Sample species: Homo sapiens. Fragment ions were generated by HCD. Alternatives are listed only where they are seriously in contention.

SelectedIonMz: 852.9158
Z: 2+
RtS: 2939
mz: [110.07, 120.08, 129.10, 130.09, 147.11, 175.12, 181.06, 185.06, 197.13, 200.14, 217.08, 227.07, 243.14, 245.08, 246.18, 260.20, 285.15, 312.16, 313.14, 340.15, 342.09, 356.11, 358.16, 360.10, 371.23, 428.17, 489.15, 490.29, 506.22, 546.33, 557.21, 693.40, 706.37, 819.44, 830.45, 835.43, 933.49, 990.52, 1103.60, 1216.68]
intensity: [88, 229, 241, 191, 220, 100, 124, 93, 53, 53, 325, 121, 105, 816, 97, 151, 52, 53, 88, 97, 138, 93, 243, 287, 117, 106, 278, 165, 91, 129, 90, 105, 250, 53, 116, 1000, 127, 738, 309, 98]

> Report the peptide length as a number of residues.
15 amino acid residues.

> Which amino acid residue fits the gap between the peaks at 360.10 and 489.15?
Delta = 129.05; match: glutamate (E) (residue mass 129.04).

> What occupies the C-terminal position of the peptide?
K, that is, lysine.

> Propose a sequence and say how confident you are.
DEDELLGNLSETELK
Est. probability: 0.99
Not ruled out: none

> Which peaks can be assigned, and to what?
129.10 → y1-H2O
130.09 → y1-NH3
147.11 → y1
217.08 → a2
227.07 → b2-H2O
243.14 → int(EL)
245.08 → b2
260.20 → y2
340.15 → int(DEL-H2O)
342.09 → b3-H2O
358.16 → int(DEL)
360.10 → b3
371.23 → y3-H2O
489.15 → b4
490.29 → y4
706.37 → y6
819.44 → y7
933.49 → y8
990.52 → y9
1103.60 → y10
1216.68 → y11

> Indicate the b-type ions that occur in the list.
b2, b3 and b4.

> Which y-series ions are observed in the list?
y1, y2, y4, y6, y7, y8, y9, y10 and y11.

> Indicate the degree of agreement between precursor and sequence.
Since the calculated m/z is 852.9123, the error works out to +4.0 ppm.